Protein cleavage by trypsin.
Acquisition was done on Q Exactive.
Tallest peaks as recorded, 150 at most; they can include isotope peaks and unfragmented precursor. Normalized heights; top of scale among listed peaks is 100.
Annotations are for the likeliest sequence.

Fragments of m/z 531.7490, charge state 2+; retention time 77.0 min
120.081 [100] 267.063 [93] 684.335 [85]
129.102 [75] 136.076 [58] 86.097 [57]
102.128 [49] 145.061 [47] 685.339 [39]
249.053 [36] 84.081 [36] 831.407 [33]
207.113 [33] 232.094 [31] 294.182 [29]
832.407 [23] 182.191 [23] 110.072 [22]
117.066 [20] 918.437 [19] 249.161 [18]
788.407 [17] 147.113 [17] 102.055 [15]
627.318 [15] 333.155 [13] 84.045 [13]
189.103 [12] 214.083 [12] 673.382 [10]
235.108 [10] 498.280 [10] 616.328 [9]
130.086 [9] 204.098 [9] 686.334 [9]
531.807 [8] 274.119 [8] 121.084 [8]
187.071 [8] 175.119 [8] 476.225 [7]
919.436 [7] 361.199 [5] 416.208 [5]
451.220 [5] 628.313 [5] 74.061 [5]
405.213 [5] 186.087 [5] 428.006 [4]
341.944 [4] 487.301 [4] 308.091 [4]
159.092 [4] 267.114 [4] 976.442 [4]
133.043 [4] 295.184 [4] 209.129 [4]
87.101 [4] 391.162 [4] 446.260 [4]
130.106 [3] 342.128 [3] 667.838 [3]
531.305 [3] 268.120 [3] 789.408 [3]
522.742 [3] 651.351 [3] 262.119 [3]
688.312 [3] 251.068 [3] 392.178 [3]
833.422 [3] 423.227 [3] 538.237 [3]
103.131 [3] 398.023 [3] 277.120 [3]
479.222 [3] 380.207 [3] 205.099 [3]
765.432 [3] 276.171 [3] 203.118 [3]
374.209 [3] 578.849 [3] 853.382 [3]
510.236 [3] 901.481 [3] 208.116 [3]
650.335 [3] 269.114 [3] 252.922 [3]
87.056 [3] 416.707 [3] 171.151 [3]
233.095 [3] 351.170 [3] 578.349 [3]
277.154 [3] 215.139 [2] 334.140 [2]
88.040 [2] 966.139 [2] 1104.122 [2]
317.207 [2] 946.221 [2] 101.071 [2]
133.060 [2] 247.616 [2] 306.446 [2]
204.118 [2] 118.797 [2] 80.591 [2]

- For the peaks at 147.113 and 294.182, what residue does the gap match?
  Subtraction gives 147.069, which matches the residue mass of phenylalanine (F) (147.068).

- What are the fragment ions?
  147.113,y1 +K
294.182,y2 +F
423.227,y3 +E
627.318,y5 +GF
684.335,y6 +G
831.407,y7 +F
416.208,y7^2
918.437,y8 +S
145.061,b2 +SG
232.094,b3 +S
129.102,y1-18
130.086,y1-17
276.171,y2-18
277.154,y2-17
405.213,y3-18
479.222,y9-18^2
214.083,b3-18
117.066,a2
204.098,a3
522.742,parent-18^2
262.119,internal FGG
334.140,internal GFE
391.162,internal GGFE
84.045,imm. E-18
84.081,imm. K-17
102.055,imm. E
120.081,imm. F
121.084,imm. F iso1
130.106,y1-18 iso1
205.099,a3 iso1
233.095,b3 iso1
295.184,y2 iso1
416.707,y7^2 iso1
685.339,y6 iso1
832.407,y7 iso1
919.436,y8 iso1

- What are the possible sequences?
  SGSFGGFEFK (99%)

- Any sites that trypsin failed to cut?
  It has none.

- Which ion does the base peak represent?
  What appears at m/z 120.081 is imm. F, namely the immonium ion of phenylalanine.

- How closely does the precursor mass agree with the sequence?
  m/z calculated: 531.7482. Resulting error: +1.5 ppm.